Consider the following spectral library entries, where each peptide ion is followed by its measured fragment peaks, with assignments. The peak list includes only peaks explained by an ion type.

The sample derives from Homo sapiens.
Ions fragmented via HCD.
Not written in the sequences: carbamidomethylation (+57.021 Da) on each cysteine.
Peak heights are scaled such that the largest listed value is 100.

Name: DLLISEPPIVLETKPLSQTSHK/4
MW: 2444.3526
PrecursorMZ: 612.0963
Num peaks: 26
129.103 14 y1-H2O
189.088 16 internal-TS
199.181 28 internal-LL-CO
201.124 99 a2
217.082 17 internal-SE
227.176 12 internal-LL
229.119 100 b2
230.151 4 internal-TK
308.198 4 internal-PPI
314.208 4 a3
342.203 69 b3
407.269 4 internal-PPIV
419.231 4 y11^3
449.244 5 y8^2
455.288 9 b4
563.815 5 y10^2
592.341 41 y16^3
649.394 5 internal-PPIVLE
684.880 9 y12^2
687.342 5 y6
734.411 5 y13^2
839.478 9 y15^2
879.501 5 y16-NH3^2
888.010 36 y16^2
897.491 19 y8
996.043 15 y18^2
How sure: 99%

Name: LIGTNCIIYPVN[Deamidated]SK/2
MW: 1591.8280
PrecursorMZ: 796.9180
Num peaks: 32
129.102 21 y1-H2O
130.087 5 y1-NH3
136.075 11 Imm-Y
147.113 12 y1
159.076 10 internal-GT
199.181 77 a2
216.097 5 internal-TN
227.176 27 b2
234.145 36 y2
274.121 5 internal-CI
275.081 5 internal-NC
284.196 14 b3
312.153 10 internal-PVN[Deamidated]
331.161 5 y3-H2O
349.171 39 y3
388.161 5 internal-NCI
399.188 5 internal-PVN[Deamidated]S
448.238 6 y4
475.217 11 internal-YPVN[Deamidated]
527.280 11 y5-H2O
545.294 100 y5
642.294 14 b6-NH3
690.345 11 y6-H2O
708.357 56 y6
754.383 5 b7-H2O
755.377 5 b7-NH3
821.438 46 y7
934.511 25 y8
1076.542 5 y9-H2O
1094.545 17 y9
1208.594 17 y10
1366.661 49 y12
How sure: 99%